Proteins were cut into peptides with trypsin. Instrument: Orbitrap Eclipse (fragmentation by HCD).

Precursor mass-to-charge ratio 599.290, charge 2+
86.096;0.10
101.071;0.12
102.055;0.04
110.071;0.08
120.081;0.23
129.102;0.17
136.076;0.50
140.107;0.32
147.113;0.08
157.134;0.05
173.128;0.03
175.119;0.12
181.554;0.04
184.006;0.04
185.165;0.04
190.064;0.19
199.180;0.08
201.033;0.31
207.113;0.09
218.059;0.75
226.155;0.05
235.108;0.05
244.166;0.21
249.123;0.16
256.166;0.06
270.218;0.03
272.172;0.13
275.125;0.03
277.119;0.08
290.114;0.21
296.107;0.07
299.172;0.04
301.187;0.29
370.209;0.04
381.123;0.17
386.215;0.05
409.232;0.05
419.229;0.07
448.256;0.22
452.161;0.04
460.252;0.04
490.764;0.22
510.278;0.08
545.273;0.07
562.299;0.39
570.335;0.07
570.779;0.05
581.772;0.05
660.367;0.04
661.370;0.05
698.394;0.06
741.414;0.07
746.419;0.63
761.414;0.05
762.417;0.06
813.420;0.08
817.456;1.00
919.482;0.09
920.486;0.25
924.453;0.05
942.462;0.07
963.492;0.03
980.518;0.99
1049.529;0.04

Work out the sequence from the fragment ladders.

The neutral mass of the precursor (m/z 599.290, 2+) is 1196.565 Da.

With water plus a proton (19.018) as the starting point, the y ladder from the C-terminus reads:
y1 147.113: +128.095 = K
y2 244.166: +97.053 = P
y3 301.187: +57.021 = G
y4 448.256: +147.069 = F
y5 562.299: +114.043 = N
y 746.419: +184.120 = a gap that may be A + L/I (this step gives no order)
y 817.456: +71.037 = A
y 980.518: +163.062 = Y
Last y -> MH+ (whole peptide): 217.05 = a gap that may be C(+57.02) + G (this step gives no order)

b ions read from the N-terminal end; the starting point is a proton (1.007):
b2 218.059: +217.052 = a gap that may be C(+57.02) + G (this step gives no order)
b3 381.123: +163.064 = Y
b4 452.161: +71.038 = A

From these steps alone: [gap 217.052]YA[gap 184.120]NFGPK.

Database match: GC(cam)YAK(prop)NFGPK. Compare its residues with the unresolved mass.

217.052: GC(cam), 217.052 by calculation
184.120: K(prop), 184.121 by calculation
Total: 1196.565 Da calculated, 1196.565 Da from the precursor.

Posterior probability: 0.90
Annotated peaks: 120.081 imm(F); 129.102 y1-H2O; 136.076 imm(Y); 147.113 y1; 190.064 a2; 207.113 internal YA-CO; 218.059 b2; 226.155 y2-H2O; 235.108 internal YA; 244.166 y2; 256.166 internal AK(prop); 299.172 internal K(prop)N; 301.187 y3; 370.209 internal AK(prop)N; 381.123 b3; 409.232 y7 2+; 419.229 internal YAK(prop); 448.256 y4; 452.161 b4; 490.764 y8 2+; 545.273 y5-NH3; 562.299 y5; 570.779 y9 2+; 746.419 y6; 817.456 y7; 963.492 y8-NH3; 980.518 y8